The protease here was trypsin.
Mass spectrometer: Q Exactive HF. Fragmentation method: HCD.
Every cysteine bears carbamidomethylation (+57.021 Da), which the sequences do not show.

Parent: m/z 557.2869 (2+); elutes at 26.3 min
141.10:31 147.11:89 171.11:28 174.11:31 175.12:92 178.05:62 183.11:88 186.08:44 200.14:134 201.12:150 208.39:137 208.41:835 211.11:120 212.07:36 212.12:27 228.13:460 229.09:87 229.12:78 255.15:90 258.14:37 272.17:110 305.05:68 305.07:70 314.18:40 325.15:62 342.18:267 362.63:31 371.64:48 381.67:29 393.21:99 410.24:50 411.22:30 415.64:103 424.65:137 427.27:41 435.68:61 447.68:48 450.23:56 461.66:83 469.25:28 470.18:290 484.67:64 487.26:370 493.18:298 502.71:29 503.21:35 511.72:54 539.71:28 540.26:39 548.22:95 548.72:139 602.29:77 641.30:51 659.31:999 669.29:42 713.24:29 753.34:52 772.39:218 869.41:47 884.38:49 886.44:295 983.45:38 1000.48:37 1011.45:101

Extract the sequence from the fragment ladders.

A precursor at m/z 557.2869 with charge 2+ means a neutral mass of 1112.559 Da.

The y series is read from the C-terminus and starts from water plus a proton (19.018):
y1 175.12: +156.10 = R
y2 272.17: +97.05 = P
y4 487.26: +215.09 = tentatively N + T, or Q + S, order unknown
y5 602.29: +115.03 = D
y6 659.31: +57.02 = G
y7 772.39: +113.08 = L/I
y8 886.44: +114.05 = N
y9 1000.48: +114.04 = N
Whole peptide (MH+) minus the last y ion: 113.09 = L/I

b ladder, starting at 1.007 for a proton, read from the N-terminus:
b2 228.13: +227.12 = tentatively A + R, or L/I + N, or Q + V, order unknown
b3 342.18: +114.05 = N

So far the sequence reads LNNLGD(215.09 Da)PR, with masses in place of the unread parts. L is written for L/I.

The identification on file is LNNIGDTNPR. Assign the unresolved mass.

Gap 215.09 -> TN (215.091)
The peptide's calculated mass is 1112.557 Da.

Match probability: 0.99
Peaks accounted for:
* 171.11 = internal IG
* 175.12 = y1
* 200.14 = a2
* 211.11 = b2-NH3
* 228.13 = b2
* 229.09 = internal NN
* 255.15 = y2-NH3
* 272.17 = y2
* 314.18 = a3
* 325.15 = b3-NH3
* 342.18 = b3
* 469.25 = y4-H2O
* 487.26 = y4
* 602.29 = y5
* 641.30 = y6-H2O
* 659.31 = y6
* 772.39 = y7
* 869.41 = y8-NH3
* 886.44 = y8
* 983.45 = y9-NH3
* 1000.48 = y9